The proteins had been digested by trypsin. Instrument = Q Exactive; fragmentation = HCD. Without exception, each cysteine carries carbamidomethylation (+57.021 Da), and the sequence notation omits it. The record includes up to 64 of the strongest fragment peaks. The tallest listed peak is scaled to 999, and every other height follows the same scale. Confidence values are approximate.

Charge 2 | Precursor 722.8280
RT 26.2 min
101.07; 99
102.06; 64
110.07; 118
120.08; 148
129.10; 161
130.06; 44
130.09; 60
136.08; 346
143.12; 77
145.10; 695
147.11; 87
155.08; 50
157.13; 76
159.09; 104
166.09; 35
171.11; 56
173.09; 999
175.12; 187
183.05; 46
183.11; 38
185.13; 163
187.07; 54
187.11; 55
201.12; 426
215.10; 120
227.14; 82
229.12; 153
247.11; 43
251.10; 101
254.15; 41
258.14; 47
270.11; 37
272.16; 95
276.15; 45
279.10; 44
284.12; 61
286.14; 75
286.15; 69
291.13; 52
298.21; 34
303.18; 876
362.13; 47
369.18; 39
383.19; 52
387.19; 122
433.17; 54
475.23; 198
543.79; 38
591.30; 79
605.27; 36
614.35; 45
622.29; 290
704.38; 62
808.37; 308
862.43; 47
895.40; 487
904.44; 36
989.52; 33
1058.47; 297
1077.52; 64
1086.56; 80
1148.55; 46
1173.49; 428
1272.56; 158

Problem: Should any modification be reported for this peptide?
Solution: No, there is none to report.

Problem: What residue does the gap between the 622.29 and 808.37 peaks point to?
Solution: They sit 186.08 apart, and that matches tryptophan (W) (residue mass 186.08).

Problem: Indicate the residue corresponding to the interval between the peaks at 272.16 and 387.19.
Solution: Observed difference: 115.03. Matching residue: aspartate (D). Residue mass: 115.03.

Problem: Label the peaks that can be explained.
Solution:
b2: 173.09
y2: 303.18
a2: 145.10
y7: 895.40
y9: 1173.49
immonium Y: 136.08
y6: 808.37
y8: 1058.47
y5: 622.29
y4: 475.23
y1: 175.12
y10: 1272.56
immonium F: 120.08
b4: 387.19
internal VD: 215.10
immonium W: 159.09
internal YS: 251.10
immonium Q: 101.07
b3: 272.16
internal AV-CO: 143.12
internal AVD: 286.14
y2-NH3: 286.15
internal AV: 171.11
internal VD-CO: 187.11
b2-H2O: 155.08
internal DY: 279.10
b3-H2O: 254.15
b4-H2O: 369.18
y5-NH3: 605.27

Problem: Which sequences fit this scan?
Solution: TAVDYSWFGDQR
Confidence in the match: 0.99